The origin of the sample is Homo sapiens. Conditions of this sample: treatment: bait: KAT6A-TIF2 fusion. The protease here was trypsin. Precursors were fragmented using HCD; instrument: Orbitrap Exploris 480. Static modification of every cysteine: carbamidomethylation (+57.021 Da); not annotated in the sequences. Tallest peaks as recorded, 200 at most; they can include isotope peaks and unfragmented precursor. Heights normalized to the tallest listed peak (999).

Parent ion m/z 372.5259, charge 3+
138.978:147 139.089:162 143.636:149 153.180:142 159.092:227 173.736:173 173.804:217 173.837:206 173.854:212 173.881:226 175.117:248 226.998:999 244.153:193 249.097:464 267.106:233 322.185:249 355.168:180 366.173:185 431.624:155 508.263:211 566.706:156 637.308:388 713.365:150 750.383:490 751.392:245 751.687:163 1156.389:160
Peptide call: VEHIEWFR, probability 0.99
Elemental formula: C53H74N14O13
Calculated monoisotopic mass: 1114.5560 Da
Backbone bonds with an ion: 5 of 7
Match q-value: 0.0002
From protein: Small ribosomal subunit protein mS31 (MRPS31, Q92665)
Position in protein: 370-377
Protein's organism: Homo sapiens
Precursor neutral mass: 1114.556 Da
Residues whose order the peaks leave open: V1-H3
Ions assigned: y1 (175.117), y2 (322.185), y3 (508.263), y4 (637.308), y5 (750.383), b3 (366.173), imm(W) (159.092), y5 M+1 (751.392)